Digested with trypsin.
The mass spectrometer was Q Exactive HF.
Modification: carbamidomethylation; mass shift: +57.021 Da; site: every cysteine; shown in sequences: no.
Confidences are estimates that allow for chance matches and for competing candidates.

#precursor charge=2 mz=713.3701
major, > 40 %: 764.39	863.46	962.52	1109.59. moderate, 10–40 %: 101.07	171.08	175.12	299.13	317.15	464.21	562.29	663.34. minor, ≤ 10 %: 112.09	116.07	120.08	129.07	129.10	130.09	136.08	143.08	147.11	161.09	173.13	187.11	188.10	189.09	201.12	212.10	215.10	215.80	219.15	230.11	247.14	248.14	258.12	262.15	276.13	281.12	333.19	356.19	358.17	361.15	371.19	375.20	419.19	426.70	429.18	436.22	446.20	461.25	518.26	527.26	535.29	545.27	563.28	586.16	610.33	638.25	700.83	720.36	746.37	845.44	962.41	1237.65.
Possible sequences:
- STQFVVTTTQASR	very strong, 99%
Molecular formula: C60H100N18O22 | Calculated mass: 1424.7260 Da | Precursor error: -0.2 ppm | Share of listed intensity explained: 89% | Bonds covered: 11 of 12 | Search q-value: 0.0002 | Protein match: Collagen alpha-1(XXVII) chain B (col27a1b, A0A2B4SXQ8) | Protein positions: 1179-1191 | Taxon: Stylophora pistillata | Neutral mass: 1424.726 Da | Order not shown by the fragments: S1-T2
Peak annotations: {"y8": 863.46, "y7": 764.39, "y9": 962.52, "y10": 1109.59, "b4": 464.21, "imm Q": 101.07, "b3": 317.15, "b3-18": 299.13, "b2-18": 171.08, "y6": 663.34, "y1": 175.12, "y5": 562.29, "int. QF": 276.13, "int. TQ": 230.11, "b5": 563.28, "y11-18^2": 610.33, "a4": 436.22, "y4": 461.25, "int. QFV": 375.20, "int. FV-28": 219.15, "b5-18": 545.27, "imm F": 120.08, "int. VT-28": 173.13, "b4-18": 446.20, "int. VT": 201.12, "y3": 333.19, "y2": 262.15, "a5": 535.29, "y11": 1237.65, "b2": 189.09, "y8-18": 845.44, "int. TQ-18": 212.10, "a2": 161.09, "int. QF-28": 248.14, "int. FV": 247.14, "b7-17": 746.37, "imm R-17": 112.09}